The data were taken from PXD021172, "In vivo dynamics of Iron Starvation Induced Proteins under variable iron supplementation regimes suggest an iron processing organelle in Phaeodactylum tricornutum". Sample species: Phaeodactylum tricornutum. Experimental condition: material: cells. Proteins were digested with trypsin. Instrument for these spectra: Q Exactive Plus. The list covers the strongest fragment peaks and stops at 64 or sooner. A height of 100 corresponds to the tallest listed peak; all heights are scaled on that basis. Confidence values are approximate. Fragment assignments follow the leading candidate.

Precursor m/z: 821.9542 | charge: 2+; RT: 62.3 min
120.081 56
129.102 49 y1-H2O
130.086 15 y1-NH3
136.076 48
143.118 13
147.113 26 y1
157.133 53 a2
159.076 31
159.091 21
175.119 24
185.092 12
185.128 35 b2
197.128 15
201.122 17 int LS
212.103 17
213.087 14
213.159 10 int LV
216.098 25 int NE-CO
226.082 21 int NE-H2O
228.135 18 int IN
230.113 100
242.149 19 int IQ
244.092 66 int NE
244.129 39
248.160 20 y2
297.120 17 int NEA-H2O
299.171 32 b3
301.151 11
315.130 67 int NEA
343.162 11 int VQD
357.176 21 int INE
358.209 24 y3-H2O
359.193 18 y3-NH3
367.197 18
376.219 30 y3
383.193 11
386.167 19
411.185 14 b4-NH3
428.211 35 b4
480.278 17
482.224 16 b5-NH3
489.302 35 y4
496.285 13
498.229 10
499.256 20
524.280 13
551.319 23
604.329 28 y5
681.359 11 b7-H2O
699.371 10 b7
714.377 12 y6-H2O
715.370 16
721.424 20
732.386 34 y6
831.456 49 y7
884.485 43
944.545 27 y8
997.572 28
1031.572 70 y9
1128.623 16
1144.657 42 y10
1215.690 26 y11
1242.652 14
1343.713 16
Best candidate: AINEALSLVQDIQTK - 99%
Modifications: none; Elemental formula: C71H123N19O25; Precursor error: +0.1 ppm; Bond coverage: 13 of 14; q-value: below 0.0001; Protein match: Uncharacterized protein (PTTT1_LOCUS44620, A0A8J9X8T6); Location: 380-394
Probably mixed in: TGAATNMIYGIALGYK [z=2] - b2 159.076, b3 230.113, b4 301.151, y3 367.197, y4 480.278, y5 551.319, y7 721.424, y8 884.485, y9 997.572, y11 1242.652